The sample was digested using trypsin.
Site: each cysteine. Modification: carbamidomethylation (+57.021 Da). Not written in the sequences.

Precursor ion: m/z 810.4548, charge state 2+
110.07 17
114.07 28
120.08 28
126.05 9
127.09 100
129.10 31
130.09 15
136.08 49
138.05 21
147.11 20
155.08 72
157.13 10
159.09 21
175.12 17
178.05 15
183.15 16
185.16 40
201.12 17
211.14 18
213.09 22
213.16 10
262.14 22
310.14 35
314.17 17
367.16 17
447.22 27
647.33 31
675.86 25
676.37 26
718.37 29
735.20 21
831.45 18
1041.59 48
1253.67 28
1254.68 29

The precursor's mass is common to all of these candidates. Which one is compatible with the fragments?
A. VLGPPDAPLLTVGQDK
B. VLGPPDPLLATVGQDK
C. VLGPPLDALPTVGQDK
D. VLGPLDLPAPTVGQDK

Option B, VLGPPDPLLATVGQDK. Matched ions (b and y): 8 for A, 11 for B, 7 for C and 7 for D.

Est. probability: 0.99
Marked peaks: y1+ +K 147.11, y2+ +D 262.14, y4+ +GQ 447.22, y6+ +TV 647.33, y7+ +A 718.37, y8+ +L 831.45, y10+ +PL 1041.59, y12+ +PD 1253.67, y13++ +P 675.86, b2+ +VL 213.16, b7+ 676.37, y1-H2O+ 129.10, y1-NH3+ 130.09, a2+ 185.16, PPD internal 310.14, GPPD internal 367.16, y12+ M+1 1254.68